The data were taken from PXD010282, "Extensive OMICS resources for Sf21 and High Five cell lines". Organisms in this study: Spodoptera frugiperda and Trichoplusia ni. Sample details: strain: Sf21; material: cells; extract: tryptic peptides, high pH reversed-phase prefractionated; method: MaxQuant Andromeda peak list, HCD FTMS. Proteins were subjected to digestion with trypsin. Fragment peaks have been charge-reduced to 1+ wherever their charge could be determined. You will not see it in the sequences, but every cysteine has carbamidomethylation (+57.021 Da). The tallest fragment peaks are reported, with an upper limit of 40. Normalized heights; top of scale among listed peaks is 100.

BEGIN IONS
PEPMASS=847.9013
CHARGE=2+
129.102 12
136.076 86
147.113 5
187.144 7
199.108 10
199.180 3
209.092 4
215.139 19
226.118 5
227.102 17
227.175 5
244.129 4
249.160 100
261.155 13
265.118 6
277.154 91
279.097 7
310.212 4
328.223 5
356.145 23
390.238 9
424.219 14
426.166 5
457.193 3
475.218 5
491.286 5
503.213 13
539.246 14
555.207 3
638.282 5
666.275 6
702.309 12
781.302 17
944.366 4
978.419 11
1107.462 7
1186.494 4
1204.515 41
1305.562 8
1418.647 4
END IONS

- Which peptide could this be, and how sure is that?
  #1 YLLTPEEFYDYNK (firm)

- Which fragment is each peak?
  - 249.160: a2
- 277.154: b2
- 136.076: imm(Y)
- 1204.515: y9
- 356.145: internal-PEE
- 215.139: internal-LT
- 781.302: internal-PEEFYD
- 227.102: internal-PE
- 424.219: y3
- 539.246: y4
- 503.213: internal-PEEF
- 261.155: y2
- 129.102: y1-H2O
- 702.309: y5
- 978.419: y7
- 199.108: internal-TP
- 390.238: b3
- 1305.562: y10
- 187.144: internal-LT-CO
- 279.097: internal-YD
- 1107.462: y8
- 666.275: internal-PEEFY
- 328.223: internal-LLT
- 147.113: y1
- 426.166: internal-FYD
- 491.286: b4
- 227.175: internal-LL
- 244.129: y2-NH3
- 1186.494: y9-H2O
- 310.212: internal-LLT-H2O
- 1418.647: y11
- 209.092: internal-PE-H2O
- 199.180: internal-LL-CO
- 457.193: internal-TPEE
- 555.207: internal-EFYD